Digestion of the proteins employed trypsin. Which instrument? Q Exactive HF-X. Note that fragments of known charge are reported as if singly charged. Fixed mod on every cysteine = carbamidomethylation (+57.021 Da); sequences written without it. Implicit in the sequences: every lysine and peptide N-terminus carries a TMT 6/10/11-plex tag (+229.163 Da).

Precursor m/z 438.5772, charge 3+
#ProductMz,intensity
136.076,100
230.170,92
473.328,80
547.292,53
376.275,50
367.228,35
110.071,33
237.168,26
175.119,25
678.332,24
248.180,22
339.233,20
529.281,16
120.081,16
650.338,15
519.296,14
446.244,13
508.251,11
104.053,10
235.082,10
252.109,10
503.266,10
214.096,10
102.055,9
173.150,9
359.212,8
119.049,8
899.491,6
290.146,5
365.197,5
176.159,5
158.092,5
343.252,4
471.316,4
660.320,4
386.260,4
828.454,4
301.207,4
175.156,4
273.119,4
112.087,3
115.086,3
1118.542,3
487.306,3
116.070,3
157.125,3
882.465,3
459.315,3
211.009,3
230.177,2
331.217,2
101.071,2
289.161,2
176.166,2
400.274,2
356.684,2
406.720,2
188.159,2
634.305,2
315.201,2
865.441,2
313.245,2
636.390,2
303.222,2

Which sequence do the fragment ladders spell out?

Precursor record: m/z 438.5772 | charge 3+ | neutral mass 1312.710 Da.

y series | from C-terminus | start H2O + H+ (19.018):
y1 376.275: +357.257 = K(+229.16)
y2 473.328: +97.053 = P
y3 636.390: +163.062 = Y
How far from the last y ion to MH+? 677.33 = a gap, left open

We read the b series from the N-terminus, starting from a proton (1.007):
b1 359.212: +358.205 = E with the terminal +229.16
b2 446.244: +87.032 = S
b3 547.292: +101.048 = T
b4 678.332: +131.040 = M
Mass difference, last b ion to MH+ minus H2O: 617.37 = a gap, left open

The matching peptide is ESTMYPK; 1312.710 Da is its calculated mass.

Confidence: secure
Marked peaks: 102.055 imm E; 104.053 imm M; 136.076 imm Y; 230.170 whole tag; 237.168 y2²⁺; 331.217 a1; 359.212 b1; 376.275 y1; 446.244 b2; 473.328 y2; 519.296 a3; 529.281 b3-H2O; 547.292 b3; 636.390 y3; 650.338 a4; 660.320 b4-H2O; 678.332 b4